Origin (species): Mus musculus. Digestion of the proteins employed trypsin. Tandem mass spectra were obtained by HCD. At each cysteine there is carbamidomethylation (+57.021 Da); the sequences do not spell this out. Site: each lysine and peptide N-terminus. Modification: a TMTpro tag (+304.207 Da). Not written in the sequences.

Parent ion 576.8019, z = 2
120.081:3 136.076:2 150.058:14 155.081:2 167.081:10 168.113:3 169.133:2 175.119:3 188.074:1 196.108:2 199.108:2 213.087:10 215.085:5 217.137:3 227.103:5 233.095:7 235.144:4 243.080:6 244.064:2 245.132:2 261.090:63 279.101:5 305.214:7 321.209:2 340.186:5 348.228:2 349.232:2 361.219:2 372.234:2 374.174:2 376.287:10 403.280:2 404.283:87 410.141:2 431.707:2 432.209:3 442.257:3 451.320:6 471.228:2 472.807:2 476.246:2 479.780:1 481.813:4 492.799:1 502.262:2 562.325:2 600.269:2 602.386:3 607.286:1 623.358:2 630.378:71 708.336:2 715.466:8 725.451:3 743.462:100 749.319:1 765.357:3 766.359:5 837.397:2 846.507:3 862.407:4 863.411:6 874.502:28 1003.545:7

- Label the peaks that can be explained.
  150.058 [y1], 279.101 [y2], 410.141 [y3], 749.319 [y6], 404.283 [b1], 630.378 [b3], 743.462 [b4], 874.502 [b5], 1003.545 [b6], 261.090 [y2-H2O], 725.451 [b4-H2O], 376.287 [a1], 602.386 [a3], 715.466 [a4], 846.507 [a5], 199.108 [int(PE-CO)], 217.137 [int(LM-CO)], 227.103 [int(PE)], 245.132 [int(LM)], 340.186 [int(PEL)], 374.174 [int(ELM)], 471.228 [int(PELM)], 600.269 [int(PELME)], 305.214 [tag ion]

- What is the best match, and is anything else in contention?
  VPELMEM, fairly high

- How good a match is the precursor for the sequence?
  The error is +0.1 ppm, given a calculated m/z of 576.8018.